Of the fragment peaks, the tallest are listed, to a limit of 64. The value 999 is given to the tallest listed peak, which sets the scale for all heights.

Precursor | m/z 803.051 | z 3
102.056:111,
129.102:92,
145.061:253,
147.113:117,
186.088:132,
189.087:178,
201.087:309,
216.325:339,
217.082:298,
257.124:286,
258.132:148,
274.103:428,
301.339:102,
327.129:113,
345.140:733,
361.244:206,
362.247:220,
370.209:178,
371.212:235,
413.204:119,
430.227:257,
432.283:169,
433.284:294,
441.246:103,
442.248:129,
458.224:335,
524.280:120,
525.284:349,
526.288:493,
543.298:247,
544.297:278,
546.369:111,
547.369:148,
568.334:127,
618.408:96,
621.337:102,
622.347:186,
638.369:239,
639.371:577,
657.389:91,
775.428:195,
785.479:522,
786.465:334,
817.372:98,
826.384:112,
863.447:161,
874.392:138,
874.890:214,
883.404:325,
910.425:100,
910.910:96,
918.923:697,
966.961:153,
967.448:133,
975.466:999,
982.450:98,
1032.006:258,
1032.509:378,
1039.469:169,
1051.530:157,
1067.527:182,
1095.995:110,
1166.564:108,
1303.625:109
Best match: SGEAIIANANYHDTSPYRWGGK
Confidence: near certain, 99%
PTMs: none | Explained intensity: 47% | Bonds covered: 12 of 21 | Protein match: Adhesion G protein-coupled receptor L3 (Adgrl3, Q80TS3) | Organism: Mus musculus | Neutral mass: 2406.131 Da
Identified fragments: 102.056: immonium E; 129.102: y1-H2O; 145.061: b2; 147.113: y1; 257.124: internal-ANA; 274.103: b3; 327.129: b4-H2O; 345.140: b4; 370.209: internal-IANA; 430.227: a5; 458.224: b5; 817.372: y14-H2O^2; 826.384: y14^2; 863.447: y7; 874.392: y15-H2O^2; 874.890: y15-NH3^2; 883.404: y15^2; 918.923: y16^2; 966.961: y17-NH3^2; 975.466: y17^2; 1032.006: y18^2; 1032.509: y18^2 13C; 1051.530: y9; 1067.527: y19^2; 1166.564: y10; 1303.625: y11

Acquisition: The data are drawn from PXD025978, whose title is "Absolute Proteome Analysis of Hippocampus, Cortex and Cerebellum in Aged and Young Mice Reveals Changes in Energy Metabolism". Biological source: Mus musculus. Digestion of the proteins employed trypsin. Which instrument and fragmentation? Q Exactive HF and HCD.